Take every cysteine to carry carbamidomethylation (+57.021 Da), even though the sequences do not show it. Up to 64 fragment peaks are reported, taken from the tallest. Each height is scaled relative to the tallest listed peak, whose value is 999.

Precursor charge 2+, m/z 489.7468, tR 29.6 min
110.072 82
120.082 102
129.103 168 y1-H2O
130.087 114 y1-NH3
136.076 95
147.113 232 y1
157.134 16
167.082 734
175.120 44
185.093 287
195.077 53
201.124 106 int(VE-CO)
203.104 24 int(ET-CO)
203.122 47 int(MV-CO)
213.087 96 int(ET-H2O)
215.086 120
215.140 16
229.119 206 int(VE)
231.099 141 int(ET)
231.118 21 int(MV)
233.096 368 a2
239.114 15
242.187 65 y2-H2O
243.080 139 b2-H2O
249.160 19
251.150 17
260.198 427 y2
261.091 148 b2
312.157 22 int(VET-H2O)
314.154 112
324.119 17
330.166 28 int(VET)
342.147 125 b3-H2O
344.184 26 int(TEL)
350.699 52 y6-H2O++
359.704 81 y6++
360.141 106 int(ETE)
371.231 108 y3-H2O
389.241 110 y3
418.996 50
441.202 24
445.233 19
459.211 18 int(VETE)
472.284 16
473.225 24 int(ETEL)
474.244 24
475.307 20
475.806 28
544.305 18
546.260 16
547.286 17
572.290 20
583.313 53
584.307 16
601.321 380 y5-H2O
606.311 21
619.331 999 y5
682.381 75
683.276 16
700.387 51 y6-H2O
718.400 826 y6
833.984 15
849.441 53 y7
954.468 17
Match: Q[+0.9840]MVETELK
Est. probability: 99%
Lower-ranked matches: -
Modified residues: deamidation on Q1
Chemical formula: C41H71N9O16S
Calculated mass: 977.4739 Da
Share of listed intensity explained: 71%
Backbone bonds with an ion: 6 of 7
Protein match: 14-3-3 protein epsilon (YWHAE, P62258)
Taxon: Homo sapiens
Order not shown by the fragments: E4-T5

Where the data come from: Material from Homo sapiens was analysed. Enzyme: trypsin. Precursor fragmentation: HCD.